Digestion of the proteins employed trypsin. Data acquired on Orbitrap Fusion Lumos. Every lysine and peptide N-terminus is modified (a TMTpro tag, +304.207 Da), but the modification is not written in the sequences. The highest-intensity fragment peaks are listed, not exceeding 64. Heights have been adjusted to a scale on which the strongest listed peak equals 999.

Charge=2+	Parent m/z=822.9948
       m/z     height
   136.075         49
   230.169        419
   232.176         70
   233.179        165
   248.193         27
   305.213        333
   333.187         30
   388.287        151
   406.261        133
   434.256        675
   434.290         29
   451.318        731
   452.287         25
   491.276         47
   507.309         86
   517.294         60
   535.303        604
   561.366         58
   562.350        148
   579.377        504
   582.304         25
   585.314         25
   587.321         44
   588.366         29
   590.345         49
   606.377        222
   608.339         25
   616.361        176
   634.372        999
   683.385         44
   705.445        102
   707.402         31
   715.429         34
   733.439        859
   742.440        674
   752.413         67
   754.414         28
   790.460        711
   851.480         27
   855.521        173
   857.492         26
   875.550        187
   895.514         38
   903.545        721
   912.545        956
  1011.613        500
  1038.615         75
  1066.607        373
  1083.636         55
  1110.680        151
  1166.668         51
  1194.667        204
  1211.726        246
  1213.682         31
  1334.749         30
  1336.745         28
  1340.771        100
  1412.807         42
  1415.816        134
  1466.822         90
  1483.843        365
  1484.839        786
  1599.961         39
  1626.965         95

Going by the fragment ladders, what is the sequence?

The precursor sits at m/z 822.9948 with charge 2+, so the neutral mass is 1643.975 Da.

Series: y; read from: C-terminus; start: water plus a proton (19.018):
y1 451.318: +432.300 = K(+304.21)
y2 579.377: +128.059 = Q
y3 742.440: +163.063 = Y
y4 855.521: +113.081 = L/I
y5 912.545: +57.024 = G
y6 1011.613: +99.068 = V
y7 1110.680: +99.067 = V
y8 1211.726: +101.046 = T
From: last y ion; to: whole peptide (MH+); difference: 433.26 = E with the terminal +304.21

b series, reading in from the N-terminus, initial value a proton (1.007):
b1 434.256: +433.249 = E with the terminal +304.21
b2 535.303: +101.047 = T
b3 634.372: +99.069 = V
b4 733.439: +99.067 = V
b5 790.460: +57.021 = G
b6 903.545: +113.085 = L/I
b7 1066.607: +163.062 = Y
b8 1194.667: +128.060 = Q
End of the b ladder to MH+ - H2O: 432.30 = K(+304.21)

Spectrum assigned to ETVVGLYQK (calc. 1643.974 Da). Telling L from I takes more than these masses.

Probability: 99%
Identified fragments:
- b3, 634.372
- y5, 912.545
- b4, 733.439
- y1, 451.318
- b6, 903.545
- b5, 790.460
- b1, 434.256
- y3, 742.440
- b2, 535.303
- y2, 579.377
- y6, 1011.613
- b7, 1066.607
- whole tag, 305.213
- y8, 1211.726
- b8, 1194.667
- a6, 875.550
- b3-H2O, 616.361
- y4, 855.521
- y7, 1110.680
- y2-NH3, 562.350
- a1, 406.261
- a4, 705.445
- a2, 507.309
- a7, 1038.615
- b2-H2O, 517.294
- y2-H2O, 561.366
- a8, 1166.668
- immonium Y, 136.075
- y5-NH3, 895.514
- b4-H2O, 715.429
- y1-NH3, 434.290